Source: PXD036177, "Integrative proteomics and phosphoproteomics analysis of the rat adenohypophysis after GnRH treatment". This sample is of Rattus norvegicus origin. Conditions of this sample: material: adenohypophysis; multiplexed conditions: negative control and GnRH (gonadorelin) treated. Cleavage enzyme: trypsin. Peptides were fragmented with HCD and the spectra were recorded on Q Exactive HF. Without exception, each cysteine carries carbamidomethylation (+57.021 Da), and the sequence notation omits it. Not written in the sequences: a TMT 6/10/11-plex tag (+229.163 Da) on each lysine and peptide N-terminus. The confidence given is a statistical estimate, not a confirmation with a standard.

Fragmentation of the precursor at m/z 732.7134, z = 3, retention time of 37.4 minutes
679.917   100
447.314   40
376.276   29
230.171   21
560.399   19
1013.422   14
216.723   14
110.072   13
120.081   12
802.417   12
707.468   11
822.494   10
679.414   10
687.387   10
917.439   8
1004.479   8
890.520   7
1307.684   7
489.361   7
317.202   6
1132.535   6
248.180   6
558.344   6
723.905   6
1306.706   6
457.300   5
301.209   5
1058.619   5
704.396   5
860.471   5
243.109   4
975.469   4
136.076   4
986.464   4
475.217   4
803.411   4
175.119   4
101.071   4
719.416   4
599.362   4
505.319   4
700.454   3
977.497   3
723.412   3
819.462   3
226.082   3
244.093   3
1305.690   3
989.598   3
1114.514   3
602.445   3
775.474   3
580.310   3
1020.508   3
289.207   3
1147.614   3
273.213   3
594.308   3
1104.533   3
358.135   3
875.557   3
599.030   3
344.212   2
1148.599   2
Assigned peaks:
ion	m/z
imm Q	101.071
imm F	120.081
intact tag	230.171
b1	344.212
int NQD	358.135
y1	376.276
y2	447.314
b2	457.300
b3	558.344
y3	560.399
b4	687.387
y4	707.468
b5	802.417
y5	822.494
b6	917.439
b7-H2O	986.464
b7	1004.479
a8	1104.533
b8-H2O	1114.514
b8	1132.535
Candidates:
1) NLTEDN(deam)SQNQDFIAK | confident, 98%
Modifications: deamidation on N6; Matched intensity: 41%; Backbone bonds with an ion: 13 of 14; From protein: Ataxin-10 (Atxn10, Q9ER24); Residues: 424-438; Taxon: Rattus norvegicus; Order taken from the database: N9-Q10